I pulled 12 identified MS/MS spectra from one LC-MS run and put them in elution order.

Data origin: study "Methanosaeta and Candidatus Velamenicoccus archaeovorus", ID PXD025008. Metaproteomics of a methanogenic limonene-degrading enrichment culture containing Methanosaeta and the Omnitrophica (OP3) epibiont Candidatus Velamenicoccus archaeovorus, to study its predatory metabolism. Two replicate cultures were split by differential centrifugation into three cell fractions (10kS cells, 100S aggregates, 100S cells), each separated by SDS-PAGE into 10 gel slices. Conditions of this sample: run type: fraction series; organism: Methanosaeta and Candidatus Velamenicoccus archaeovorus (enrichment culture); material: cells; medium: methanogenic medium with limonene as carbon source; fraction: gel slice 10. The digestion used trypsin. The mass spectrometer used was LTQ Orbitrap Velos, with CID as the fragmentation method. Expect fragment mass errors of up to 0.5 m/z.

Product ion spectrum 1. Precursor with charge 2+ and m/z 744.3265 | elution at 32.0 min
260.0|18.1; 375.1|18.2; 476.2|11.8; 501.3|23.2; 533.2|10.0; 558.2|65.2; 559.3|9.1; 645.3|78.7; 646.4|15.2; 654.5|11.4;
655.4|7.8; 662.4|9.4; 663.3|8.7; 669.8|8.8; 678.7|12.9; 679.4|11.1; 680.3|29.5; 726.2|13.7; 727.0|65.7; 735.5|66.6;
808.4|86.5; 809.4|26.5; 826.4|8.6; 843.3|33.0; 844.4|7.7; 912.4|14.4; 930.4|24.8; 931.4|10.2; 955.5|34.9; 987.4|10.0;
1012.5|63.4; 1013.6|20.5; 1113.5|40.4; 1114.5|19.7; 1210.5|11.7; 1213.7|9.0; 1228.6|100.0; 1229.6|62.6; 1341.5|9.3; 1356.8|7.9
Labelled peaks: y11 1228.6 | y7 808.4 | y6 645.3 | p-H2O 2+ 735.5 | y5 558.2 | y9 1012.5 | y11 isotope 1229.6 | y10 1113.5 | y8 955.5 | b7 843.3 | b6 680.3 | y7 isotope 809.4 | b8 930.4 | y4 501.3 | y9 isotope 1013.6 | y10 isotope 1114.5 | b3 375.1 | b2 260.0 | y6 isotope 646.4 | b8-H2O 912.4 | y12 2+ 678.7 | b4 476.2 | y11-H2O 1210.5 | b8 isotope 931.4 | b9 987.4 | b5 533.2 | b12 1341.5 | y5 isotope 559.3 | y12-H2O 2+ 669.8 | b7-NH3 826.4 | y12 1356.8 | b7 isotope 844.4
Putative peptide: MQDTGFYSGPEQK (very high, 99%)
Bonds covered: 10 of 12; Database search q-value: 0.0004; Observed mass: 1486.638 Da; Residues whose order the peaks leave open: P10-Q12

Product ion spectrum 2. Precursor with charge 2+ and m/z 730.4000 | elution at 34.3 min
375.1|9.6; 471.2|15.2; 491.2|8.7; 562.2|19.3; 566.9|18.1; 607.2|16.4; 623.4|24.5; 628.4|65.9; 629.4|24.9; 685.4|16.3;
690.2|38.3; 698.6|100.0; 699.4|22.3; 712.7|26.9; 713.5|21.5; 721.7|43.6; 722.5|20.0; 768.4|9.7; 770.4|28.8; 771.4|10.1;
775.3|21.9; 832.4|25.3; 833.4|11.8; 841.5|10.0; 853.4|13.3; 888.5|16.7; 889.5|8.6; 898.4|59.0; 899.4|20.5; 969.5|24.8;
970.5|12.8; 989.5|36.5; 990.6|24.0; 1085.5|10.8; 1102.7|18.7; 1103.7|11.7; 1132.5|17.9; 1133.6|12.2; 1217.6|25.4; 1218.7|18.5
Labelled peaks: y6 628.4 | p-H2O 2+ 721.7 | y9 989.5 | y11 1217.6 | b7 832.4 | y6 isotope 629.4 | b9-NH3 969.5 | y9 isotope 990.6 | y7 775.3 | y10 1102.7 | y11 isotope 1218.7 | y8 888.5 | b6 685.4 | b4 471.2 | b9-NH3 isotope 970.5 | b7 isotope 833.4 | y10 isotope 1103.7 | b10 1085.5 | y3 375.1 | y8 isotope 889.5
Putative peptide: NKDITLM[Oxidation]PGVSIR (very high, 99%)
Bonds covered: 7 of 12; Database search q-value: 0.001; Observed mass: 1458.785 Da; Residues whose order the peaks leave open: N1-K2, P8-V10, S11-R13

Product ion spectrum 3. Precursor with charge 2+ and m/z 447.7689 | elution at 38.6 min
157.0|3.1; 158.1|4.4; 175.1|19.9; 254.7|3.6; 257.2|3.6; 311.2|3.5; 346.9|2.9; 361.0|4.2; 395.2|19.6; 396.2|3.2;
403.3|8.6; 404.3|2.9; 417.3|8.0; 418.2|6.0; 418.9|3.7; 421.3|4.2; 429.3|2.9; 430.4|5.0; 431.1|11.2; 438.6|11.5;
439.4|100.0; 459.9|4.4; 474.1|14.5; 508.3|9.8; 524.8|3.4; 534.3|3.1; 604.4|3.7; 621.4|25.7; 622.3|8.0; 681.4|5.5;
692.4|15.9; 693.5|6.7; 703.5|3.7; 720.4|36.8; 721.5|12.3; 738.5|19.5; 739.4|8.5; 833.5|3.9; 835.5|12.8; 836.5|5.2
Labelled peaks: b6 720.4 | b5 621.4 | y1 175.1 | y6 738.5 | a6 692.4 | b6 isotope 721.5 | p-H2O 2+ 438.6 | y3-H2O 403.3 | y6 isotope 739.4 | b5 isotope 622.3 | y5 681.4 | y1-NH3 158.1 | y3 421.3 | b6-NH3 703.5 | b5-NH3 604.4 | y2-NH3 257.2 | y4 534.3 | y1-H2O 157.0
Putative peptide: RGFLFVR (very high, 99%)
Bonds covered: 6 of 6; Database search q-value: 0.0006; Observed mass: 893.523 Da; Residues whose order the peaks leave open: none

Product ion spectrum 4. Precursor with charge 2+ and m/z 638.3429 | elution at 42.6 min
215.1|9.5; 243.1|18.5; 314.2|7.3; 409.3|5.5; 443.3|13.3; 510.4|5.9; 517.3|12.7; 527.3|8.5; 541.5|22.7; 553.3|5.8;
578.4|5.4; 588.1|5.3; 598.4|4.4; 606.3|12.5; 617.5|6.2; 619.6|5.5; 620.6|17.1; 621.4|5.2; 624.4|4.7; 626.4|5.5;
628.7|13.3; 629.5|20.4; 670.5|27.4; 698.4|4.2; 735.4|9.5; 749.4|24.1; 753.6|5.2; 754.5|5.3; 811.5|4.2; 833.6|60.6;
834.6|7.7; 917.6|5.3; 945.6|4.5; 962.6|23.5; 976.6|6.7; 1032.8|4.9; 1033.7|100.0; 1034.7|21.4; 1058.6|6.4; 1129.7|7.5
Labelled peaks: y9 1033.7 | y7 833.6 | y6 670.5 | y8 962.6 | y5 541.5 | y9 isotope 1034.7 | p-H2O 2+ 629.5 | b2 243.1 | b4 443.3 | y9 2+ 517.3 | b5 606.3 | a2 215.1 | b6 735.4 | y7 isotope 834.6 | b10 1129.7 | b9 1058.6 | a5 578.4 | a8 917.6
Putative peptide: LEAEYEPILAK (very high, 99%)
Bonds covered: 7 of 10; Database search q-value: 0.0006; Observed mass: 1274.671 Da; Residues whose order the peaks leave open: L1-E2, P7-L9

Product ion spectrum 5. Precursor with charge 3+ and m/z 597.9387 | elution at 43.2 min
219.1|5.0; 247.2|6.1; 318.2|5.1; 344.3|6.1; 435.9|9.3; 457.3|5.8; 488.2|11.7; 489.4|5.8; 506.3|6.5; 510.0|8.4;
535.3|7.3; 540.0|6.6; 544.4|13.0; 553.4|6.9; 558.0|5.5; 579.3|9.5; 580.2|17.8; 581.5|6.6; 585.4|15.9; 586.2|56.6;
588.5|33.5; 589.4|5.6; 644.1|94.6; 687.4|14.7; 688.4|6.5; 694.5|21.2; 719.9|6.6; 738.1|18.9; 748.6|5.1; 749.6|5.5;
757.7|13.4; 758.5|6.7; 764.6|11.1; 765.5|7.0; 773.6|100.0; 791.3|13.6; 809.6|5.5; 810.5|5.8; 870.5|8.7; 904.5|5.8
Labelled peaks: y6 687.4 | b6 791.3 | b9-H2O 2+ 544.4 | y8-H2O 2+ 435.9 | b8 2+ 510.0 | b9 2+ 553.4 | y6 isotope 688.4 | y6 2+ 344.3 | b7 904.5
Putative peptide: M[Oxidation]HYEDVINSPGEWAK (high, 90%)
Bonds covered: 4 of 14; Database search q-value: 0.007; Observed mass: 1790.794 Da; Residues whose order the peaks leave open: M1-V6, P10-K15

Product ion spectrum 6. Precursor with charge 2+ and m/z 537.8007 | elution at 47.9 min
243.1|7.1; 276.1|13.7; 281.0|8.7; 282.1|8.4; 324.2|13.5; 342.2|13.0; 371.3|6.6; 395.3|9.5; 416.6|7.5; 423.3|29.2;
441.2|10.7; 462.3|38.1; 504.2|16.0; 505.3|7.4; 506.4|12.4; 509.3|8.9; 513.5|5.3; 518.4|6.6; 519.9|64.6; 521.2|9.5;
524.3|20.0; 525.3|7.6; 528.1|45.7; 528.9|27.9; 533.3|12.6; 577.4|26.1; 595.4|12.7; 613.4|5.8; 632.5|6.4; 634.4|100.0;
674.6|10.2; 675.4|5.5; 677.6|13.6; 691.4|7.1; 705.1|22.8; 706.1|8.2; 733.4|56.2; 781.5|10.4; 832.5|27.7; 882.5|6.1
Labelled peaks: y5 634.4 | y6 733.4 | y3 462.3 | b4-H2O 423.3 | y7 832.5 | b5-H2O 524.3 | y2 276.1 | b3-H2O 324.2 | b3 342.2 | b6-H2O 595.4 | y4 533.3 | b4 441.2 | b7-H2O 781.5 | b2 243.1 | b8-H2O 882.5 | b6 613.4
Putative peptide: ELVVTAWTR (very high, 99%)
Bonds covered: 6 of 8; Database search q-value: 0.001; Observed mass: 1073.587 Da; Residues whose order the peaks leave open: E1-L2, T8-R9

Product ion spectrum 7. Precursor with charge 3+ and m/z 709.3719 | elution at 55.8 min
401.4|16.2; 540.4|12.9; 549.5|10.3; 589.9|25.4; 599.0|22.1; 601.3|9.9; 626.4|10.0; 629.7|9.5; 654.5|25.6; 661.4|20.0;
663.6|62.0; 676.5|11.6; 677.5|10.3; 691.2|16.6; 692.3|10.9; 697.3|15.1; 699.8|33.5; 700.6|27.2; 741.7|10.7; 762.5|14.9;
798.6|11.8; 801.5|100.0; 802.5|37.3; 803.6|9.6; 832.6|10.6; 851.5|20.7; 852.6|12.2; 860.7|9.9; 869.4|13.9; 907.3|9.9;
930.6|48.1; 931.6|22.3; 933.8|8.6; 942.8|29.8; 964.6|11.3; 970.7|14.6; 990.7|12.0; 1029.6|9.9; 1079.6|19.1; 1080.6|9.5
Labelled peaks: y7 801.5 | b13 2+ 663.6 | y8 930.6 | y7 isotope 802.5 | y18 2+ 942.8 | b13-H2O 2+ 654.5 | b12-H2O 2+ 589.9 | y8 isotope 931.6 | b12 2+ 599.0 | b9-H2O 851.5 | b11-H2O 1079.6 | b4 or y7 2+ 401.4 | b9 or b17 2+ 869.4 | b11-H2O 2+ 540.4 | b9-H2O isotope 852.6 | b8 798.6 | b10-H2O 964.6 | b11 2+ 549.5 | b6-H2O 626.4 | y9 1029.6 | b17-H2O 2+ 860.7 | y17 2+ 907.3 | y11 2+ 629.7 | b11-H2O isotope 1080.6
Putative peptide: ELASKDPGALDVEPMAIEIK (very high, 99%)
Bonds covered: 7 of 19; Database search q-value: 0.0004; Observed mass: 2125.094 Da; Residues whose order the peaks leave open: E1-L2, S4-G8, L10-D11, P14-K20

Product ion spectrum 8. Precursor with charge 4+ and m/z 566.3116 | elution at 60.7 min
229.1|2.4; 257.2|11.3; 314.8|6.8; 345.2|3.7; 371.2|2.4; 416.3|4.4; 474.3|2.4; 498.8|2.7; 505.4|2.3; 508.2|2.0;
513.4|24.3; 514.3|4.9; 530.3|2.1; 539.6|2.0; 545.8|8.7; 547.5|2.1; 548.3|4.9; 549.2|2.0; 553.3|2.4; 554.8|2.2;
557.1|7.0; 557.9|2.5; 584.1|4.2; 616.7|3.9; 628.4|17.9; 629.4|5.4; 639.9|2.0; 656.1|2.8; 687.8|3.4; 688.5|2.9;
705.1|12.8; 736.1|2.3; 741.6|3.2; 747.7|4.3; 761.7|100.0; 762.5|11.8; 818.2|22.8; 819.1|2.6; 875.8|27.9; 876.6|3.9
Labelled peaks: b15 2+ 761.7 | b17 2+ 875.8 | y5 513.4 | b16 2+ 818.2 | y6 628.4 | b14 2+ 705.1 | y5 2+ 257.2 | b16 3+ 545.8 | y6 isotope 629.4 | y5 isotope 514.3 | y4 416.3 | y7 741.6 | b4 474.3
Putative peptide: DKETFAIAPHIAGGIIDPAGLR (high, 90%)
Bonds covered: 6 of 21; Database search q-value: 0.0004; Observed mass: 2261.217 Da; Residues whose order the peaks leave open: D1-T4, F5-G14, A19-R22

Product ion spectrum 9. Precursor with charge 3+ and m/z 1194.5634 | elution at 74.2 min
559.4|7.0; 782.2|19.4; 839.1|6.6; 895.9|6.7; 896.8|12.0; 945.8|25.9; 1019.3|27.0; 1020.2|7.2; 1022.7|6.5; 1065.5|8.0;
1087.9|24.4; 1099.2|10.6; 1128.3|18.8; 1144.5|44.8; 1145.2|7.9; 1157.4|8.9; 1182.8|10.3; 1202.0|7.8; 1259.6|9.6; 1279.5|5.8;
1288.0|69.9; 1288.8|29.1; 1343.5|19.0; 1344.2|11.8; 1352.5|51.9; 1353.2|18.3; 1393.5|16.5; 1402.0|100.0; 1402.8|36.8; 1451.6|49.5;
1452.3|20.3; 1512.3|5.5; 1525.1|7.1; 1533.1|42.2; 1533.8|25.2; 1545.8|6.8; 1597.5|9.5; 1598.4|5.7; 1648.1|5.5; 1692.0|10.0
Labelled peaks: y23 2+ 1402.0 | y21 2+ or b23 2+ 1288.0 | y22 2+ 1352.5 | y24 2+ 1451.6 | y18 2+ 1144.5 | y25 2+ 1533.1 | y16 2+ 1019.3 | y15 2+ 945.8 | y17 2+ 1087.9 | y12 2+ 782.2 | y22-H2O 2+ or y22-NH3 2+ 1343.5 | b16 2+ 896.8 | y27 3+ 1099.2 | y20 2+ 1259.6 | y26 2+ 1597.5 | b10 1065.5 | y19 2+ 1202.0 | y4 559.4 | y13 2+ 839.1 | b26 2+ 1512.3 | y27 2+ 1648.1
Putative peptide: LSSTEYVVEGDDLHFVNNPAMQQFWDDIRR (very high, 99%)
Bonds covered: 16 of 29; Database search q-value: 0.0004; Observed mass: 3580.668 Da; Residues whose order the peaks leave open: L1-S3, E9-G10, P19-D26, D27-R30

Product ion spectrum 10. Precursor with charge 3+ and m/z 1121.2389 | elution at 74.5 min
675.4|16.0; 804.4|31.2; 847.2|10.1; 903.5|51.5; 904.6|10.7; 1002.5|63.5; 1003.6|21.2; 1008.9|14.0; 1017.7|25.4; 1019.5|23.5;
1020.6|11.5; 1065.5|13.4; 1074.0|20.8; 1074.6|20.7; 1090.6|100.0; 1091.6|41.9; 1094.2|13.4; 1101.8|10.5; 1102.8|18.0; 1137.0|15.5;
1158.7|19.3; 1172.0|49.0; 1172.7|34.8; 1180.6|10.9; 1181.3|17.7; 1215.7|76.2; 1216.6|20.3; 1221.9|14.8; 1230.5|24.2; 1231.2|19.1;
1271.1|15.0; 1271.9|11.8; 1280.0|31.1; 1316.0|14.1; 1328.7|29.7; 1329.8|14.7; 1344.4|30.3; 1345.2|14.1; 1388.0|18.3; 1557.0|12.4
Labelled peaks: b10 1090.6 | y13 1215.7 | y10 1002.5 | y9 903.5 | y24 2+ 1172.0 | b10 isotope 1091.6 | y8 804.4 | b25 2+ 1280.0 | b26 2+ 1344.4 | y14 1328.7 | b19 2+ 1017.7 | b24 2+ 1230.5 | b9 1019.5 | y10 isotope 1003.6 | b20 2+ 1074.0 | y13 isotope 1216.6 | y12 1158.7 | b27 2+ 1388.0 | b21 2+ 1102.8 | y7 675.4 | y23 2+ 1137.0 | y14 isotope 1329.8 | y27 2+ 1316.0 | y16 1557.0 | b9 isotope 1020.6 | b23 2+ 1180.6 | y9 isotope 904.6 | b16 2+ 847.2
Putative peptide: RDEAFLSSLAPNYGGNLDIIGGVVVESGDGALR (high, 90%)
Bonds covered: 13 of 32; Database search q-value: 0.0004; Observed mass: 3360.695 Da; Residues whose order the peaks leave open: R1-L6, S7-L9, P11-N16, D18-I19, G22-V23, G28-R33

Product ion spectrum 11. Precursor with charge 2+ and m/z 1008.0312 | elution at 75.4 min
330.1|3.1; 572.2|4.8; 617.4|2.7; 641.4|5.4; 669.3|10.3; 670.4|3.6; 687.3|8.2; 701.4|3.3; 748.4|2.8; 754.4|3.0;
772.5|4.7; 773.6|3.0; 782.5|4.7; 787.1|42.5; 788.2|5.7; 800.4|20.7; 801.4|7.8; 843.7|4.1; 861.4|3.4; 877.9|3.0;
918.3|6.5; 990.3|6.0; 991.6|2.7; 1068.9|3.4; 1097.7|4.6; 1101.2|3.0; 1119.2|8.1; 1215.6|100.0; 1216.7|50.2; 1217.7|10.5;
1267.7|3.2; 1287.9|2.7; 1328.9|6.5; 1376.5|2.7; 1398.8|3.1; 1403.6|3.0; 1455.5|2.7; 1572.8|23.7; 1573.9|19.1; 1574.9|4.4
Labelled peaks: y12 1215.6 | y12 isotope 1216.7 | y15 2+ 787.1 | y15 1572.8 | b7 800.4 | y15 isotope 1573.9 | b6-H2O 669.3 | b6 687.3 | b7 isotope 801.4 | y13 1328.9 | a7 772.5 | b7-H2O 782.5 | b10 1097.7 | y16 2+ 843.7 | b6-H2O isotope 670.4 | y8 861.4 | b12 1267.7 | b3 330.1 | b13 1398.8 | y7 748.4 | y6 617.4
Putative peptide: VDDIPFIPLSGLMGDNLAK (very high, 99%)
Bonds covered: 8 of 18; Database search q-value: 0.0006; Observed mass: 2014.048 Da; Residues whose order the peaks leave open: V1-D3, P5-F6, P8-S10, G14-K19

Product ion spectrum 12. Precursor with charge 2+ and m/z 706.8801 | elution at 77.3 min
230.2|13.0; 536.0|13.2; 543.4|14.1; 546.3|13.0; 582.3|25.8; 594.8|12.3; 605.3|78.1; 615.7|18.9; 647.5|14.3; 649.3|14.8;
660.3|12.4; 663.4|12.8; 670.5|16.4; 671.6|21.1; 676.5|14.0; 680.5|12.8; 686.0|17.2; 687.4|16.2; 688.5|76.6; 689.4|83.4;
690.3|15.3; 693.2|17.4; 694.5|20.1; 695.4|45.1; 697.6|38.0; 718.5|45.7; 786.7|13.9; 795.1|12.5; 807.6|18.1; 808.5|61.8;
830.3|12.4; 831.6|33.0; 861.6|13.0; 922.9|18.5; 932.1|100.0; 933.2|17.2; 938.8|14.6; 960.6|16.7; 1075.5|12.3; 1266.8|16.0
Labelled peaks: y5 605.3 | b7 808.5 | y6 718.5 | b6 695.4 | p-H2O 2+ 697.6 | y7 831.6 | b5 582.3 | y8 960.6 | b11 1266.8 | y2-H2O 230.2 | y10 2+ 594.8 | y9 1075.5
Putative peptide: [Gln->pyro-Glu]-QLIDELIDELTK (very high, 99%)
Bonds covered: 7 of 11; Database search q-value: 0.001; Observed mass: 1411.746 Da; Residues whose order the peaks leave open: Q1-L2, D8-T11